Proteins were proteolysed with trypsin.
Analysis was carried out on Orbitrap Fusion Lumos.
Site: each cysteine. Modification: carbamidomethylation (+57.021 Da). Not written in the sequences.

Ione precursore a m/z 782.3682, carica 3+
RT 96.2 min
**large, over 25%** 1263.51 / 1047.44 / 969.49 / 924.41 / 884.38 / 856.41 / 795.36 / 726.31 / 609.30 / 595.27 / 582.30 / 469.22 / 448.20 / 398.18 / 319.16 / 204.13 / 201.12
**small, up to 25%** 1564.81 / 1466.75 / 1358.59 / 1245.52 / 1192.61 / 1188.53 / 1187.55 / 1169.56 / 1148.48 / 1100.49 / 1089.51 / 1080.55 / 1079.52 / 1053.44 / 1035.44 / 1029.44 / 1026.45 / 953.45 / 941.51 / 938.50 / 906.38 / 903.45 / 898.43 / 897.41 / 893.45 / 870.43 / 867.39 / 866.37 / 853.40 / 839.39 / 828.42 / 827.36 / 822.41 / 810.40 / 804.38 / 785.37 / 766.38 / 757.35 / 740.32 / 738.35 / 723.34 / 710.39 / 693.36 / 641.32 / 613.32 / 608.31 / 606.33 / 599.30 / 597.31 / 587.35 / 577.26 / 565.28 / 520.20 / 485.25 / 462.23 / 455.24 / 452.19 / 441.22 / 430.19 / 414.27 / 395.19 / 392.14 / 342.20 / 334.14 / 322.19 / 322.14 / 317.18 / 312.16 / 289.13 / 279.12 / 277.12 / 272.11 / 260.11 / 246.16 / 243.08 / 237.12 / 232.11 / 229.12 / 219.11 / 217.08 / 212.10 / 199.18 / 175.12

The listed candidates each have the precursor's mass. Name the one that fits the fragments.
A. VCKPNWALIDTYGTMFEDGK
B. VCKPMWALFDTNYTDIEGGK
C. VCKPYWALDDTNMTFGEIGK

Answer A: VCKPNWALIDTYGTMFEDGK. Totals of matched b and y ions: 16 for A, 3 for B and 3 for C.

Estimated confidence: 99%
Fragment assignments:
201.12 ID-CO internal
204.13 y2
212.10 PN internal
217.08 DT internal
229.12 ID internal
232.11 a2
260.11 b2
277.12 FE internal
279.12 MF internal
289.13 y5-H2O++
319.16 y3
342.20 LID internal
392.14 FED internal
398.18 PNW internal
430.19 y4-H2O
448.20 y4
469.22 PNWA internal
485.25 b4
577.26 y5-H2O
582.30 PNWAL internal
595.27 y5
641.32 b11-NH3++
726.31 y6
785.37 b6
810.40 b14++
827.36 y7
828.42 a7
839.39 b7-NH3
856.41 b7
866.37 y8-H2O
884.38 y8
969.49 b8
1029.44 y9-H2O
1047.44 y9
1148.48 y10
1263.51 y11
1358.59 y12-H2O